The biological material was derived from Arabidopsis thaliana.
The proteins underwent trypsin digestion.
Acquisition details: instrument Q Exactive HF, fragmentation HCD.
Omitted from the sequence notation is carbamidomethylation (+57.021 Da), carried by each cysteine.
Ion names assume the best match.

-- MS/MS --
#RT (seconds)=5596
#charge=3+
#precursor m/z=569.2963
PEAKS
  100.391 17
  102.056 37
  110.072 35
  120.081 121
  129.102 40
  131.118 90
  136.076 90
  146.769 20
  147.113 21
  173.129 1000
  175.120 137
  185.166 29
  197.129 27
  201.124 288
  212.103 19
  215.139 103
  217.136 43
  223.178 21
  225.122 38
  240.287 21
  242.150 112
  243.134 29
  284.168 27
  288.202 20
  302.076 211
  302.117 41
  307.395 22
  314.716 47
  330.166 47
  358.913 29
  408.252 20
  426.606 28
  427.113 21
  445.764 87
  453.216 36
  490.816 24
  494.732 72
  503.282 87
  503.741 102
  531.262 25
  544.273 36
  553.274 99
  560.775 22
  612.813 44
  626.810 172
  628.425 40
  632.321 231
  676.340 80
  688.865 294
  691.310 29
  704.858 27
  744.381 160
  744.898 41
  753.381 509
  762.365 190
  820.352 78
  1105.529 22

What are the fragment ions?
175.120 y1 +R, 288.202 y2 +I, 628.425 y5 +RLA, 314.716 y5++, 445.764 y7++ +FD, 503.282 y8++ +D, 632.321 y10++ +EE, 688.865 y11++ +I, 753.381 y12++ +E, 201.124 b2 +SL, 330.166 b3 +E, 744.381 y12-H2O++, 173.129 a2, 215.139 int(LE-CO), 225.122 int(LE-H2O), 243.134 int(LE), 102.056 E immonium, 120.081 F immonium

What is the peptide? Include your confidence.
{"SLEIEEDFDRLAIR": "high"}

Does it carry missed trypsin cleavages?
1; cleavage was missed after R10.

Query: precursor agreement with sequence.
Calculation gives m/z 569.2967, hence an error of -0.7 ppm.

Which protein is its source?
Hyccin (At5g64090, A0A178UFA2), residues 316 to 329 (shared; other genes: 1).

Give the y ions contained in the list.
y1, y2, y5, y7, y8, y10, y11 and y12.